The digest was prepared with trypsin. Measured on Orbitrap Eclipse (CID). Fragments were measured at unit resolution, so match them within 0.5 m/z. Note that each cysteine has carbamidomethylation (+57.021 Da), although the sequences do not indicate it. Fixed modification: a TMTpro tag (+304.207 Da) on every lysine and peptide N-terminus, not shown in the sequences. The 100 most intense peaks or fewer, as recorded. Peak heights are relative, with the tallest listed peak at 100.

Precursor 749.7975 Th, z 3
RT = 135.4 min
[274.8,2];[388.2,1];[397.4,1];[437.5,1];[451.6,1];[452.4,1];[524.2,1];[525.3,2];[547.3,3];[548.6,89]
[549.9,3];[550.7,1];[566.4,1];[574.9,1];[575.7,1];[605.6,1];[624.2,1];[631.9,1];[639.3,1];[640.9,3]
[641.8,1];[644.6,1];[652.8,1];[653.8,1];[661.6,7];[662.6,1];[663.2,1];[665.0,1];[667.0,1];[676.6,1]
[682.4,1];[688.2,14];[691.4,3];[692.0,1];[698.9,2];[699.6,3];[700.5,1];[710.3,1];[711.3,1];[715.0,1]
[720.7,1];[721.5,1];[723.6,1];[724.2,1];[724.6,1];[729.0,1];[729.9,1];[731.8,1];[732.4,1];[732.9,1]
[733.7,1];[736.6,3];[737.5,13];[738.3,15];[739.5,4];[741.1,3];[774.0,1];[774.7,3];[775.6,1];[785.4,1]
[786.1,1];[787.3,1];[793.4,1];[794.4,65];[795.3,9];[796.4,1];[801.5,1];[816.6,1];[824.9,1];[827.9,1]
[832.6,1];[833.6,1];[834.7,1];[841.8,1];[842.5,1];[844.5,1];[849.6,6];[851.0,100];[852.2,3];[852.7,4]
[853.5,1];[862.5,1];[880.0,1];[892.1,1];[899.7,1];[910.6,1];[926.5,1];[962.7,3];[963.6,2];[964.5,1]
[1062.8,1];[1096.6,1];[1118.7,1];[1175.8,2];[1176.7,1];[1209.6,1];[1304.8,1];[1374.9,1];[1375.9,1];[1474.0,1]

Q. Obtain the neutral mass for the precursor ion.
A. Taking the proton mass 1.00728 off the m/z and then multiplying by 3 gives 2246.371 Da.

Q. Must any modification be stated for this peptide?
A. Nope.

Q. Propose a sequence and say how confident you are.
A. TYEKLTEIIPK
Probability correct: 95%
Lower-ranked matches: nothing close

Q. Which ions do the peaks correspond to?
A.
548.6,y2
661.6,y3
662.6,y3 13C
737.5,b7^2
774.7,y4
775.6,y4 13C
794.4,b8^2
851.0,b9^2

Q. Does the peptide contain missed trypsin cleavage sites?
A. Yes; the enzyme missed 1, after K4.

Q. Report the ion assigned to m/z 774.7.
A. Peak m/z 774.7 -> y4: the last 4 residues (IIPK), charge 1+.